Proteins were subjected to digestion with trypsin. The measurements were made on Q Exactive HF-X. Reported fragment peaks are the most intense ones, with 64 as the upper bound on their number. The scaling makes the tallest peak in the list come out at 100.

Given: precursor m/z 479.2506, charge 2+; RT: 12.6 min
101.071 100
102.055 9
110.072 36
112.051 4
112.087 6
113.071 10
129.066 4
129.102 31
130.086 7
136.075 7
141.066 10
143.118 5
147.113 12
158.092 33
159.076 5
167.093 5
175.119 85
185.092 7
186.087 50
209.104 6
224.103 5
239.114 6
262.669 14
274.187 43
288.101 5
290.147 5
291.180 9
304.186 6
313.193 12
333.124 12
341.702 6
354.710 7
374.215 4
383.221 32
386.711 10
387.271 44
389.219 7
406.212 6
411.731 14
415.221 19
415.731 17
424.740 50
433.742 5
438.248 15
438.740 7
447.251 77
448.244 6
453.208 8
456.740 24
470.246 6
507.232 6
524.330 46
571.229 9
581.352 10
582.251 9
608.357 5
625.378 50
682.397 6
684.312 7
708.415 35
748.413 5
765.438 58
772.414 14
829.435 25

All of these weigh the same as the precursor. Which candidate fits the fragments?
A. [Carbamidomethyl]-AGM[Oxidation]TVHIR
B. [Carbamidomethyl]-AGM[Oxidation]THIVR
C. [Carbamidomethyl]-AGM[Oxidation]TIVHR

Option B, [Carbamidomethyl]-AGM[Oxidation]THIVR. Matches (b and y ions) = 12 for A, 16 for B and 12 for C.

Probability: 0.90
Marked peaks:
* 101.071 = a1
* 175.119 = y1
* 447.251 = prec-CH4SO(2+)
* 765.438 = y7-CH4SO
* 625.378 = y5
* 186.087 = b2
* 524.330 = y4
* 387.271 = y3
* 274.187 = y2
* 110.072 = imm(H)
* 708.415 = y6-CH4SO
* 158.092 = a2
* 383.221 = y7-CH4SO(2+)
* 829.435 = y7
* 415.221 = y7(2+)
* 772.414 = y6
* 262.669 = y4(2+)
* 333.124 = b3
* 313.193 = y5(2+)
* 386.711 = y6(2+)
* 571.229 = b5
* 354.710 = y6-CH4SO(2+)
* 684.312 = b6
* 239.114 = int(TH)
* 470.246 = prec-H2O(2+)
* 304.186 = y5-H2O(2+)
* 406.212 = y7-H2O(2+)
* 507.232 = b5-CH4SO
* 112.087 = imm(R-NH3)
* 608.357 = y5-NH3
* 129.066 = b1